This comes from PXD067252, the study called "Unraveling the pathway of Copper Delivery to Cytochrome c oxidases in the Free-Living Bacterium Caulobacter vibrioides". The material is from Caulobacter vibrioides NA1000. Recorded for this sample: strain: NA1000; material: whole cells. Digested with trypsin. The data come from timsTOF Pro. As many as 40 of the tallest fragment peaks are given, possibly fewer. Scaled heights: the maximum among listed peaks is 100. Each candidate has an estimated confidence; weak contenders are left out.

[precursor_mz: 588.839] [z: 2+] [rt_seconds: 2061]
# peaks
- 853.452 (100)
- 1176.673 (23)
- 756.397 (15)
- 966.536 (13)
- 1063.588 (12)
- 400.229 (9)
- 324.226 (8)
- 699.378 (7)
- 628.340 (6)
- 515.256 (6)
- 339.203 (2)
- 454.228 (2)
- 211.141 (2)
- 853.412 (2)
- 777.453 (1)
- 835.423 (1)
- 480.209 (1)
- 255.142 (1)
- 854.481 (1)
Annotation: y3+ +QPR = 400.229 | y4+ +D = 515.256 | y5+ +I = 628.340 | y6+ +A = 699.378 | y7+ +G = 756.397 | y8+ +P = 853.452 | y9+ +L = 966.536 | y10+ +P = 1063.588 | b2+ +IP = 211.141 | b3+ +L = 324.226 | b8+ = 777.453 | y2-NH3+ = 255.142 | p+ = 1176.673 | int(LPGA) = 339.203 | int(IDQP) = 454.228
Top candidate: IPLPGAIDQPR
Chance of being right: 99%
Runners-up: none
Formula: C53H89N15O15
Explained intensity: 98%
Bonds covered: 8 of 10
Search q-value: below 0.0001
Protein match: Cobalt-zinc-cadmium resistance protein czcA (CCNA_02473, A0A0H3CC70)
Protein positions: 805-815
Neutral mass: 1175.663 Da